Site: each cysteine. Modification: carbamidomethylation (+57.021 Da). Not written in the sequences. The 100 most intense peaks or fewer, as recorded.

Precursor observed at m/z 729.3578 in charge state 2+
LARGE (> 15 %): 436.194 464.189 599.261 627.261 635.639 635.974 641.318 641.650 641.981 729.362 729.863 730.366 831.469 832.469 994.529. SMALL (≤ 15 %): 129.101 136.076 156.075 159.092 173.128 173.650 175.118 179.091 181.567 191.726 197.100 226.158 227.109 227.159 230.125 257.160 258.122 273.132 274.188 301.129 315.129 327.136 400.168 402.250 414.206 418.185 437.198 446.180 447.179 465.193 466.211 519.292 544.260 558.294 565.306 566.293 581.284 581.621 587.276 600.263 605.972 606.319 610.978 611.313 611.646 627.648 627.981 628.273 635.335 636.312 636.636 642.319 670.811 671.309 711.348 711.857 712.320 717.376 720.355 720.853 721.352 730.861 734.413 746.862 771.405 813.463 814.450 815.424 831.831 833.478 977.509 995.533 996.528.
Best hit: [-17.0265]-QAGSHYPKSGSTVR, probability 99%
Monoisotopic mass: 1456.7059 Da
Bonds covered: 8 of 13
Residues the ladder does not order: Q1-S4, G10-T12
Assignments:
* 136.076 = Y immonium
* 175.118 = y1
* 257.160 = y2-NH3
* 274.188 = y2
* 301.129 = internal-HY
* 327.136 = b4
* 418.185 = b8-NH3^2+
* 436.194 = a5
* 437.198 = a5 M+1
* 446.180 = b5-H2O
* 447.179 = b5-H2O M+1
* 464.189 = b5
* 465.193 = b5 M+1
* 519.292 = y5
* 566.293 = y10^2+
* 599.261 = a6
* 600.263 = a6 M+1
* 606.319 = y6
* 627.261 = b6
* 717.376 = y7-NH3
* 720.355 = p-H2O^2+
* 720.853 = p-H2O^2+ M+1
* 721.352 = p-H2O^2+ M+2
* 729.362 = p^2+
* 729.863 = p^2+ M+1
* 730.366 = p^2+ M+2
* 730.861 = p^2+ M+3
* 734.413 = y7
* 813.463 = y8-H2O
* 814.450 = y8-NH3
* 831.469 = y8
* 832.469 = y8 M+1
* 833.478 = y8 M+2
* 977.509 = y9-NH3
* 994.529 = y9
* 995.533 = y9 M+1
* 996.528 = y9 M+2

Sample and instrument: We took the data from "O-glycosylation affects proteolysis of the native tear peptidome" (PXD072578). The sample analysed here came from Homo sapiens. The workflow contained no protease digestion step. Instrument and fragmentation method: Orbitrap Eclipse, HCD.